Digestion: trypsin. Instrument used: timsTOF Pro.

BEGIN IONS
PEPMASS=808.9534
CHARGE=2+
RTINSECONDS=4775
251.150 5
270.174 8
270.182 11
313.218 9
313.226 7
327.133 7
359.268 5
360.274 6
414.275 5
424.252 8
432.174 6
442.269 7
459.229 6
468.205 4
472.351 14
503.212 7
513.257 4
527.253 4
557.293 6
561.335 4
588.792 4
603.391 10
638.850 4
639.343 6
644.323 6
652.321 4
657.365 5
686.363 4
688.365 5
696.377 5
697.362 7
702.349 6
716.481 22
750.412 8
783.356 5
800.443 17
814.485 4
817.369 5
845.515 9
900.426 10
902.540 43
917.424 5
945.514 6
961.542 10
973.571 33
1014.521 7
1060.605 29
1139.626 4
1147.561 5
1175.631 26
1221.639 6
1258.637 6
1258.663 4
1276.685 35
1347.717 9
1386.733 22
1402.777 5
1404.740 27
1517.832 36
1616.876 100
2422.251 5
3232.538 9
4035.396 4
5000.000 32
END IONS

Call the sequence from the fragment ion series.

The precursor is at m/z 808.9534, its charge is 2+, and its neutral mass is 1615.892 Da.

y fragments, read from the C-terminus, starting with one water and one proton (19.018):
y? 359.268: +340.250 = a gap that this step does not resolve
y? 472.351: +113.083 = L/I
y? 603.391: +131.040 = M
y? 716.481: +113.090 = L/I
y? 845.515: +129.034 = E
y? 902.540: +57.025 = G
y? 973.571: +71.031 = A
y? 1060.605: +87.034 = S
y? 1175.631: +115.026 = D
y? 1276.685: +101.054 = T
y? 1347.717: +71.032 = A
y? 1404.740: +57.023 = G
y? 1517.832: +113.092 = L/I
Mass difference, last y ion to MH+: 99.07 = V

b series, N-terminal end first, starting from the mass of a proton (1.007):
b? 270.182: +269.175 = a gap (could be L/I + R, in either order)
b? 442.269: +172.087 = a gap (could be A + T, in either order)
b? 557.293: +115.024 = D
b? 644.323: +87.030 = S
b? 1014.521: +370.198 = a gap that this step does not resolve
b? 1258.637: +244.116 = a gap (could be F + P, or L/I + M, in either order)
Last b ion to whole peptide (MH+, less water): 340.25 = a gap that this step does not resolve

These singly charged ions give only part of the sequence: VLGATDSAGELML(340.250 Da). L = Leu or Ile.

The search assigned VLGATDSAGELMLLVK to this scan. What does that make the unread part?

LVK accounts for the 340.250 gap (calc. 340.247).
The peptide's calculated mass is 1615.885 Da.

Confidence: firm
Fragment assignments: y3+ 359.268, y4+ 472.351, y5+ 603.391, y6+ 716.481, y7+ 845.515, y8+ 902.540, y9+ 973.571, y10+ 1060.605, y11+ 1175.631, y12+ 1276.685, y12++ 638.850, y13+ 1347.717, y14+ 1404.740, y15+ 1517.832, b3+ 270.182, b5+ 442.269, b6+ 557.293, b7+ 644.323, b11+ 1014.521, b13+ 1258.637, y12-H2O+ 1258.663, y14-H2O+ 1386.733, y15-H2O++ 750.412, b5-H2O+ 424.252, b8-H2O+ 697.362, a5+ 414.275, precursor-NH3++ 800.443